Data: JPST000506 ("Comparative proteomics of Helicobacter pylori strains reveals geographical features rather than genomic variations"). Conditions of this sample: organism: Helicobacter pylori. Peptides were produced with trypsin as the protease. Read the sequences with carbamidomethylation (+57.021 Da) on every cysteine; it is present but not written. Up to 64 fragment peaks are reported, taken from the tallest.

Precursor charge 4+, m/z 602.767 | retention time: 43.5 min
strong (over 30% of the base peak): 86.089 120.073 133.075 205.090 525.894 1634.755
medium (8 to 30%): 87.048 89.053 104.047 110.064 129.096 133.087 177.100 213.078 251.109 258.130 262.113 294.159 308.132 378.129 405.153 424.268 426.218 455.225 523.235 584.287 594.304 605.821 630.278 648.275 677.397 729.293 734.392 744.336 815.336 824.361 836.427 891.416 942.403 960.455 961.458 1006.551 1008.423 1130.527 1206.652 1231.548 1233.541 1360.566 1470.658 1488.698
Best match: GSMFGFFFNENAVHDFDDALK (confidence 90%)
PTMs: none
Elemental formula: C111H150N26O33S
Share of listed intensity explained: 14%
Bond coverage: 5 of 20
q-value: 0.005
Source protein: Glutamate-1-semialdehyde 2,1-aminomutase (hemL, P56115)
Observed mass: 2407.039 Da
Order not fixed by the main ion series: G1-F6, N9-N11, A12-V13, H14-K21
Matched peaks: [(405.15, "b4-H2O"), (744.34, "y13^2+"), (891.42, "y15^2+"), (960.46, "y8"), (1130.53, "y10"), (1470.66, "y13-NH3"), (1634.76, "y14")]